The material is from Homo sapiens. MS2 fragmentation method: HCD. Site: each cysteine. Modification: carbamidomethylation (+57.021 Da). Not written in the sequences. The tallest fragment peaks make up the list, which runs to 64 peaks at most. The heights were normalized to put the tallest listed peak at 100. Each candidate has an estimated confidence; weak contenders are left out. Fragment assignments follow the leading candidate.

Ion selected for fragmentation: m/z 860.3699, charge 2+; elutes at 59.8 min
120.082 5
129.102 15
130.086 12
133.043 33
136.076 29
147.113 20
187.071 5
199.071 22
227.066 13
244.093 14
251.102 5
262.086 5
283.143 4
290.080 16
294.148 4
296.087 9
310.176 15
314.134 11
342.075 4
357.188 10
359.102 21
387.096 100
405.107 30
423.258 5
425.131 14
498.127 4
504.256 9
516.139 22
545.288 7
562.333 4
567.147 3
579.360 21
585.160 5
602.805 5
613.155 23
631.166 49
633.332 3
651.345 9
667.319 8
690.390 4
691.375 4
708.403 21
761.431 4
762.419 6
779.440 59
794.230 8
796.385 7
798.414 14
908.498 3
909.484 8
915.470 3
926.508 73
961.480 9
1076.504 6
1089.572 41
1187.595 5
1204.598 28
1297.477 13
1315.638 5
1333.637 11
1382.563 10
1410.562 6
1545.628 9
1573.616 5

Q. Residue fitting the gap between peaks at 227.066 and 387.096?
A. Gap of 160.030 observed, consistent with residue mass 160.031 for cysteine (C) with carbamidomethylation.

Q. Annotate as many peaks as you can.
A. 147.11 = y1, 310.18 = y2, 423.26 = y3, 579.36 = y4, 708.40 = y5, 779.44 = y6, 926.51 = y7, 1089.57 = y8, 545.29 = y8(2+), 1204.60 = y9, 602.81 = y9(2+), 1333.64 = y10, 667.32 = y10(2+), 227.07 = b2, 387.10 = b3, 516.14 = b4, 631.17 = b5, 794.23 = b6, 1297.48 = b10, 1410.56 = b11, 1573.62 = b12, 129.10 = y1-H2O, 130.09 = y1-NH3, 562.33 = y4-NH3, 690.39 = y5-H2O, 691.38 = y5-NH3, 761.43 = y6-H2O, 762.42 = y6-NH3, 908.50 = y7-H2O, 909.48 = y7-NH3, 1315.64 = y10-H2O, 498.13 = b4-H2O, 613.16 = b5-H2O, 199.07 = a2, 359.10 = a3, 1382.56 = a11, 1545.63 = a12, 262.09 = internal CE-CO, 290.08 = internal CE, 357.19 = internal AER, 405.11 = internal DCE, 504.26 = internal FAER, 120.08 = imm. F, 133.04 = imm. C(cam), 136.08 = imm. Y

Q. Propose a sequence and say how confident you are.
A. [Gln->pyro-Glu]-QDCEDYFAERLYK 0.99